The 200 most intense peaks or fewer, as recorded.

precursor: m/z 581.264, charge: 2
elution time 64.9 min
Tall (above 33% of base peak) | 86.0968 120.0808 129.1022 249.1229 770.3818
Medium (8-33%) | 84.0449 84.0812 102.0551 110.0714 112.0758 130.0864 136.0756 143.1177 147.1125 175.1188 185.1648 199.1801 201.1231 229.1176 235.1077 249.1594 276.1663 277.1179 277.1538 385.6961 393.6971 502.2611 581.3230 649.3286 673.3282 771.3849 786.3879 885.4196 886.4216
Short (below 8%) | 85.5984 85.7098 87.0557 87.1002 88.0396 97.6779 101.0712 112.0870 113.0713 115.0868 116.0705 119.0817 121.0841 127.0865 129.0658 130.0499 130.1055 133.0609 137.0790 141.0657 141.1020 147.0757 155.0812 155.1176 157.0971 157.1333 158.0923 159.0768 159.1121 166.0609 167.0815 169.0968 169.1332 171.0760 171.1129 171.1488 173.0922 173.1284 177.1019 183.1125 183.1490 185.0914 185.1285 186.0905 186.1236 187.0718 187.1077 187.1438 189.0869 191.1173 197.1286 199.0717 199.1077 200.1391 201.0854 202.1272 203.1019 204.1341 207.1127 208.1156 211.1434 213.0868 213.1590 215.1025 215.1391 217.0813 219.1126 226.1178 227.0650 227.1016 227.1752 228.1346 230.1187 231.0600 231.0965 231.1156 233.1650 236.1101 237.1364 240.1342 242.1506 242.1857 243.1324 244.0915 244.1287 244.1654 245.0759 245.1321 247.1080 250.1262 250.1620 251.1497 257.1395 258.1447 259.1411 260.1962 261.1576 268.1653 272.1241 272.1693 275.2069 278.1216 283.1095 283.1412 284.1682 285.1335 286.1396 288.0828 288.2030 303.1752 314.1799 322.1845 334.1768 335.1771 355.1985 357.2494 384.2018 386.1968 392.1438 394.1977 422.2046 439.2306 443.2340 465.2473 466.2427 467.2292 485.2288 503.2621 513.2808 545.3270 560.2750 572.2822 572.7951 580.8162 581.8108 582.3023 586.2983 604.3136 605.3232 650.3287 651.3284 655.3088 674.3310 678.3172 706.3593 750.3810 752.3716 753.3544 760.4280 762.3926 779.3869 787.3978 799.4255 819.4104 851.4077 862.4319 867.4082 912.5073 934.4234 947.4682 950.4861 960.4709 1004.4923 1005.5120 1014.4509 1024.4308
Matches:
- FEDPSFYTR	99%
Modified residues: none; Calculated monoisotopic mass: 1160.5138 Da; Explained intensity: 35%; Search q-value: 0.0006; Stretches of unproven order: none
Assigned peaks: y1 at 175.1188, y2 at 276.1663, y3 at 439.2306, y4 at 586.2983, y5 at 673.3282, y6 at 770.3818, y6++ at 385.6961, y8 at 1014.4509, b2 at 277.1179, b3 at 392.1438, y1-NH3 at 158.0923, y2-NH3 at 259.1411, y3-NH3 at 422.2046, y6-H2O at 752.3716, y6-NH3 at 753.3544, a2 at 249.1229, imm E-H2O at 84.0449, imm D at 88.0396, imm E at 102.0551, imm R-NH3 at 112.0870, imm F at 120.0808, imm Y at 136.0756, imm F isotope at 121.0841, imm Y isotope at 137.0790, a2 isotope at 250.1262, b2 isotope at 278.1216, y6++ isotope at 386.1968, y5 isotope at 674.3310, y6 isotope at 771.3849

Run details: Digestion of the proteins employed trypsin. Fragment spectra were generated by HCD and measured on Q Exactive Plus.